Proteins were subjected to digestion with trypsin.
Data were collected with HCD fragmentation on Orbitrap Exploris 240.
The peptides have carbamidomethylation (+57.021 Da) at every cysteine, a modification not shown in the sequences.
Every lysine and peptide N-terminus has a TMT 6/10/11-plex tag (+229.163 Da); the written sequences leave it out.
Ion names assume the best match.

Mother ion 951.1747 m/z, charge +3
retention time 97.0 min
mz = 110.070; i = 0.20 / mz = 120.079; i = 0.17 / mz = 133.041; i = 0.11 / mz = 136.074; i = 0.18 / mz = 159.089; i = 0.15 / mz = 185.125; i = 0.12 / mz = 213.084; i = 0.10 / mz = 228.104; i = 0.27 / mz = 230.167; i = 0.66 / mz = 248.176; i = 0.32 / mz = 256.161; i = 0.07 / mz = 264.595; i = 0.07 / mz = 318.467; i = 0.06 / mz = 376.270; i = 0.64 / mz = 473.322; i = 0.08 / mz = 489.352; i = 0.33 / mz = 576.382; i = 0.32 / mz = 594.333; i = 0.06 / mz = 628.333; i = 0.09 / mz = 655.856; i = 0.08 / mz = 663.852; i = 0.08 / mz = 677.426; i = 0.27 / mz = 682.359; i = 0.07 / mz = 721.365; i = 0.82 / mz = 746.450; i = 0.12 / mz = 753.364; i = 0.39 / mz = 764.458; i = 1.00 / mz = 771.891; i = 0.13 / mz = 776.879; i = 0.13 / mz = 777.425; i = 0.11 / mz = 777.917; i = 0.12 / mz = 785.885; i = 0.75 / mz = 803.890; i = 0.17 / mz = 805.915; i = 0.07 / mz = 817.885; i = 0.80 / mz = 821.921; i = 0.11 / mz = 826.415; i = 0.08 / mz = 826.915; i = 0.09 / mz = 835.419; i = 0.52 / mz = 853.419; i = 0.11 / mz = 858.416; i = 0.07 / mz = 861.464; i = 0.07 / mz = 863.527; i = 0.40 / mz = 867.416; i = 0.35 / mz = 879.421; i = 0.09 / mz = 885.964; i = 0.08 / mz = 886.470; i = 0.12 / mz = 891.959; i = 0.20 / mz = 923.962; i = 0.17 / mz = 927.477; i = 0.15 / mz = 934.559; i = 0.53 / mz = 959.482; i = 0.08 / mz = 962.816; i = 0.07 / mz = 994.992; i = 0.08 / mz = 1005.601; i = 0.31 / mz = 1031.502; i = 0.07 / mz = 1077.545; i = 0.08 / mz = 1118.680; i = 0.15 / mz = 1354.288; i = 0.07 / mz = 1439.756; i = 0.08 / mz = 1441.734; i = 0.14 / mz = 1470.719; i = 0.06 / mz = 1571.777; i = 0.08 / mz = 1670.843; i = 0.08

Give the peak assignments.
int LA: 185.125
whole tag: 230.167
int LAA: 256.161
y1+: 376.270
y2+: 489.352
y3+: 576.382
y4+: 677.426
y5-H2O+: 746.450
b11++: 753.364
y5+: 764.458
b12++: 817.885
b13-H2O++: 858.416
y6+: 863.527
b13++: 867.416
b14++: 923.962
y7+: 934.559
b15++: 959.482
b16++: 994.992
y8+: 1005.601
y9+: 1118.680
b11-CH4SO+: 1441.734

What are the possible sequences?
LLRM(+15.99)ESEQSADEVLAAVSTSLK - confident

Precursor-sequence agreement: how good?
Theory gives m/z 951.1877; the error is then -13.7 ppm.

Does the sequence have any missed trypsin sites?
Missed cleavages: 1; C-terminal to R3.

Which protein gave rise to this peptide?
Ectonucleoside triphosphate diphosphohydrolase 1 (Entpd1, P55772), residues 136 to 157.